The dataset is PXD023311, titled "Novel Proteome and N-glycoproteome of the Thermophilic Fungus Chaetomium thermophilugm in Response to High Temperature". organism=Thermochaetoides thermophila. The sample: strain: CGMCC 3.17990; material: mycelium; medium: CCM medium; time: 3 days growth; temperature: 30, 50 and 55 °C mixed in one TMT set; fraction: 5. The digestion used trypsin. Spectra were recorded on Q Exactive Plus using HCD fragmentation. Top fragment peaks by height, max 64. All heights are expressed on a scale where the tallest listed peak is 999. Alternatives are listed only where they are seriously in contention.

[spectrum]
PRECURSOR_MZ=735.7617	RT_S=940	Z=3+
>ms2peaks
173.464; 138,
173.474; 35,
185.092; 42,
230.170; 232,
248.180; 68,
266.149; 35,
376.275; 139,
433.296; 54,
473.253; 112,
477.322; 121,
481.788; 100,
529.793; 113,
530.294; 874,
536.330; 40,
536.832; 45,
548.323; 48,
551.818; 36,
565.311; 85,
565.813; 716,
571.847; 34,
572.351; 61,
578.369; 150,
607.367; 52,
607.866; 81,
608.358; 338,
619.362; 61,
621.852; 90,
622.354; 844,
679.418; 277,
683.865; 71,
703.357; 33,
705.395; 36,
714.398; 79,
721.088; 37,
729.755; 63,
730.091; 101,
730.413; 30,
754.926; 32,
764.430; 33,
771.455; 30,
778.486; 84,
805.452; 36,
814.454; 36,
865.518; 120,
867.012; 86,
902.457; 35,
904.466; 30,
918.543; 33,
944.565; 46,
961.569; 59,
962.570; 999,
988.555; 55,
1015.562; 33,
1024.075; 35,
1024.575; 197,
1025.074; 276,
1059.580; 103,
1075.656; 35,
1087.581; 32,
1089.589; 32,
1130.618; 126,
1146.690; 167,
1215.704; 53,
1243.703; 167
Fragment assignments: y1 +K(+229.16) = 376.275 | y2 +T = 477.322 | y3 +T = 578.369 | y4 +T = 679.418 | y5 +V = 778.486 | y6 +S = 865.518 | y7 +P = 962.570 | y7 2+ = 481.788 | y8 +I = 1075.656 | y9 +A = 1146.690 | y12 2+ +K(+229.16)ND = 867.012 | b3 +(+229.16)-GAD = 473.253 | b6 +K(+229.16)ND = 1059.580 | b6 2+ = 530.294 | b7 +A = 1130.618 | b7 2+ = 565.813 | b8 +I = 1243.703 | b8 2+ = 622.354 | b10 2+ +PS = 714.398 | b12 2+ +VT = 814.454 | b10-H2O 2+ = 705.395 | b11-H2O 2+ = 754.926 | b12-H2O 2+ = 805.452 | a8 = 1215.704 | p-H2O 3+ = 729.755 | p-NH3 3+ = 730.091 | PS internal = 185.092 | whole tag = 230.170
Top candidate: (+229.16)-GADK(+229.16)NDAIPSVTTTK(+229.16) (prob. 99%)
PTMs: a TMT 6/10/11-plex tag on the N-terminus, a TMT 6/10/11-plex tag on K4 and a TMT 6/10/11-plex tag on K15
Monoisotopic mass: 2204.2621 Da
Precursor error: +0.5 ppm
Explained intensity: 70%
From protein: Chitin synthase (CTHT_0051660, G0SDG1)
Residues: 763-777
Species: Chaetomium thermophilum
Observed mass: 2204.263 Da
Order not shown by the fragments: G1-D3, K4-D6